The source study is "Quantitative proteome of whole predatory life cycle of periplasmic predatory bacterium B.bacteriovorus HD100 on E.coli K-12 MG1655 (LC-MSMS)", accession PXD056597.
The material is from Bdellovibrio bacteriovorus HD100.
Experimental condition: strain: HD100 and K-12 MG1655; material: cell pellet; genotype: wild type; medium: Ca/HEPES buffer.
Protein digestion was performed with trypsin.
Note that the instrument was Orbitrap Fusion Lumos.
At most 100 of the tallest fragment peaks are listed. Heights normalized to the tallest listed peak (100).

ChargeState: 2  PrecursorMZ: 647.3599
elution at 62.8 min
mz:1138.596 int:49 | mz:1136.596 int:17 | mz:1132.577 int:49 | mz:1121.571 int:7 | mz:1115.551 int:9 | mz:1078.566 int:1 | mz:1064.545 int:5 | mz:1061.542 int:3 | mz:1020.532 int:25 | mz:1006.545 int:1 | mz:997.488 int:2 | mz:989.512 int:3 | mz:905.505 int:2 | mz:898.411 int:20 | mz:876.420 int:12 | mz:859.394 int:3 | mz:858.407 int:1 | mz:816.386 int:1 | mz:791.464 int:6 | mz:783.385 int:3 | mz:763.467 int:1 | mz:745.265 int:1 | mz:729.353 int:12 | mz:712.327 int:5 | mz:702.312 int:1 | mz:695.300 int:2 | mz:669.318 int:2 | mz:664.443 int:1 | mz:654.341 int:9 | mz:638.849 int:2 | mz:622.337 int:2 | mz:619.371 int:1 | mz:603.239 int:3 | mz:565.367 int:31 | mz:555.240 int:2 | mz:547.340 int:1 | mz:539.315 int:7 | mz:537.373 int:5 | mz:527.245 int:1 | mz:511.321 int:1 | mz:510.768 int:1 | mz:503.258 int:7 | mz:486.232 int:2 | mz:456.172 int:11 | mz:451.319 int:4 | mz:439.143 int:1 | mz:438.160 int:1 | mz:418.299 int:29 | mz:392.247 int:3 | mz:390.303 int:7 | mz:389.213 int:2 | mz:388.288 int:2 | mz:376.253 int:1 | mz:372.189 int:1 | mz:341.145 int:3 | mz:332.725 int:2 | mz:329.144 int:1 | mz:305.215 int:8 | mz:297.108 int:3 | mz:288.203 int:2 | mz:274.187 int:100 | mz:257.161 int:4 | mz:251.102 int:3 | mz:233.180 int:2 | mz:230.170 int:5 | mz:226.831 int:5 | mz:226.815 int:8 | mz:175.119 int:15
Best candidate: [+304.2071]-LFPENDVR
Posterior probability: 99%
Molecular formula: C52[13C]7H93N13[15N]2O17 | Calculated mass: 1292.7049 Da | Mass error: +0.2 ppm | Intensity explained: 55% | Bond coverage: 6 of 7 | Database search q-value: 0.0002 | Protein match: Phenylalanine--tRNA ligase alpha subunit (pheS, Q6MMJ2) | Position in protein: 327-334 | Organism: Bdellovibrio bacteriovorus | Measured neutral mass: 1292.705 Da | Residues whose order the peaks leave open: P3-E4
Fragment ions: y_2 (274.187), b_2 (565.367), b_1 (418.299), b_6 (1020.532), y_1 (175.119), y_6 (729.353), y_7 (876.420), int(PEND) (456.172), tag ion (305.215), a_1 (390.303), y_4 (503.258), b_4 (791.464), y_6-NH3 (712.327), a_2 (537.373), y_2-NH3 (257.161), y_7-NH3 (859.394), int(PEN) (341.145), int(PENDV) (555.240), b_5 (905.505), y_3 (389.213), precursor-NH3^2 (638.849), y_4-NH3 (486.232), int(NDV) (329.144), a_4 (763.467), y_3-NH3 (372.189), y_7-H2O (858.407)